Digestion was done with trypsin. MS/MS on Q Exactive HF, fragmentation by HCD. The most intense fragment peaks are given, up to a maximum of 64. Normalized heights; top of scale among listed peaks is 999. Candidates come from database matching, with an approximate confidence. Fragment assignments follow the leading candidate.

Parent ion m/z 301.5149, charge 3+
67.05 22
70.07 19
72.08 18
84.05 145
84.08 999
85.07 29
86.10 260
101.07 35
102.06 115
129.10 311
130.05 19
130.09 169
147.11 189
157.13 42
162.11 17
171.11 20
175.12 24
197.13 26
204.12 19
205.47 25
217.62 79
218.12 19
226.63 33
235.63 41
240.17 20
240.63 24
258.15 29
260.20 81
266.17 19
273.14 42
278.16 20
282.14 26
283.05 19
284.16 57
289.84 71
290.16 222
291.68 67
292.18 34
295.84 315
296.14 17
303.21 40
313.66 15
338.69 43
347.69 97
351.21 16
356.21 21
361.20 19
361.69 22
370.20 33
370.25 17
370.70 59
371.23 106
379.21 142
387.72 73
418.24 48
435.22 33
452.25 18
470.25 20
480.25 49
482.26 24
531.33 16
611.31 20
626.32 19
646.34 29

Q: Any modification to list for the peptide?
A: Negative.

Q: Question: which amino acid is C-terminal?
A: Lysine, i.e. K.

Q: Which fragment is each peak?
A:
mz,ion
84.05,imm E-H2O
84.08,imm K-NH3
86.10,imm L/I
101.07,imm Q
102.06,imm E
129.10,b2++
130.09,y1-NH3
147.11,y1
240.17,b2-NH3
258.15,b4++
260.20,y2
295.84,p-NH3+++
313.66,b5-NH3++
370.20,b6-NH3++
370.25,y3-H2O
371.23,y3-NH3
379.21,y6-NH3++
387.72,y6++
626.32,b5-NH3
646.34,y5

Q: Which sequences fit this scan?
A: KKEEQLK
Match confidence: 0.98